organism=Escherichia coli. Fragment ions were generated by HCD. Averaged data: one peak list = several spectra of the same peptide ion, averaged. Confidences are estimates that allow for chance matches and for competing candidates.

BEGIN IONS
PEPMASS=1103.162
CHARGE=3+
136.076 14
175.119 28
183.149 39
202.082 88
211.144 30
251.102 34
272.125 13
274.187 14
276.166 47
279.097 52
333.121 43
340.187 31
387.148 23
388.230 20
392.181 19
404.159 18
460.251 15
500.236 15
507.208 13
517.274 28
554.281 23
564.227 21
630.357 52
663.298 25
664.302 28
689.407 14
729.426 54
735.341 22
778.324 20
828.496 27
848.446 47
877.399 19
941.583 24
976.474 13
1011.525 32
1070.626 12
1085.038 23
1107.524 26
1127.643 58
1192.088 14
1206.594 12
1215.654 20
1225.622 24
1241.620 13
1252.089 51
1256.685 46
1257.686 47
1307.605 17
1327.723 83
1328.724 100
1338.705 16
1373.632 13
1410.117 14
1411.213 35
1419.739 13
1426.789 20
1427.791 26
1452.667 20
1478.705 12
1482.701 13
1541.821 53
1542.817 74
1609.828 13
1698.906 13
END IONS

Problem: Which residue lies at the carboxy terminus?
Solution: Arginine, i.e. R.

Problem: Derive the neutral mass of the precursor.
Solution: Subtract 1.00728 from the m/z and multiply the result by 3: 3306.464 Da.

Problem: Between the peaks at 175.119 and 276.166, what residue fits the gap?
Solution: The residue matching the gap of 101.047 is threonine (T), residue mass 101.048.

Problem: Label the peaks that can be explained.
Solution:
m/z 175.12: y1
m/z 276.17: y2
m/z 664.30: y5
m/z 735.34: y6
m/z 976.47: y8
m/z 1107.52: y9
m/z 1206.59: y10
m/z 1482.70: y12
m/z 1252.09: y21^2
m/z 1373.63: y23^2
m/z 1452.67: y25^2
m/z 202.08: b2
m/z 333.12: b3
m/z 404.16: b4
m/z 1307.61: y22-NH3^2
m/z 136.08: immonium Y

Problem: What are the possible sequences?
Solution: SNMASADQPSVMDEAYKEFVMQLASWDTR
Reliability: 99%
Other candidates: none

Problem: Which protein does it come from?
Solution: ECA polysaccharide chain length modulation protein (wzzE, P0AG00), residues 86 to 114.

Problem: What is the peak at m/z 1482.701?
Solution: m/z 1482.701 is due to y12, that is, the last 12 residues (EFVMQLASWDTR), charge 1+.

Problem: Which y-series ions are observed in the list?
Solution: y1, y2, y5, y6, y8, y9, y10, y12, y21, y23 and y25.